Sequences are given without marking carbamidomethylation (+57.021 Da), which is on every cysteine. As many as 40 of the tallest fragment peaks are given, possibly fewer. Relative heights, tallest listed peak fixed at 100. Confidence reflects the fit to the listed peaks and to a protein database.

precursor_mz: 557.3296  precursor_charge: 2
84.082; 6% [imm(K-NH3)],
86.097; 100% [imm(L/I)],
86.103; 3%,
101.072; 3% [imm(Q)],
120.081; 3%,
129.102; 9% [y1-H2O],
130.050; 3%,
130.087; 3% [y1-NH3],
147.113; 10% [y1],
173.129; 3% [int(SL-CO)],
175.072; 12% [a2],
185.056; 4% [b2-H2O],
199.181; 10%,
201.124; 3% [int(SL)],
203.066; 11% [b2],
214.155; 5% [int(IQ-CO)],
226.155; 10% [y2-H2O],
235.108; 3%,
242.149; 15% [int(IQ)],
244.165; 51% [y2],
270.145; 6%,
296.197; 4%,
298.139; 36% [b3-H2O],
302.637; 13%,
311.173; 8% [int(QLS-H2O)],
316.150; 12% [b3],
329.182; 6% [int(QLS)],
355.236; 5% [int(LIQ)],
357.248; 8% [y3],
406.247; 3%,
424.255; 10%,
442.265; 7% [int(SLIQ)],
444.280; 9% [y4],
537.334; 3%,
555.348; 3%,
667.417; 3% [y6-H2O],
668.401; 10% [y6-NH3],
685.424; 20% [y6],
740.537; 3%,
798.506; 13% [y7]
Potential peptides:
1. DSLIQLSLPK	99%
Molecular formula: C50H88N12O16
Calculated mass: 1112.6441 Da
Error: +0.5 ppm
Cleavages seen: 7 of 9
Organism: Echinococcus multilocularis
Observed mass: 1112.645 Da

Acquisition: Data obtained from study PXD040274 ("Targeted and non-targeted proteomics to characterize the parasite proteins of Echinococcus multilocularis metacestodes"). The sample comes from Echinococcus multilocularis. The digesting enzyme was trypsin. Fragmentation used: HCD.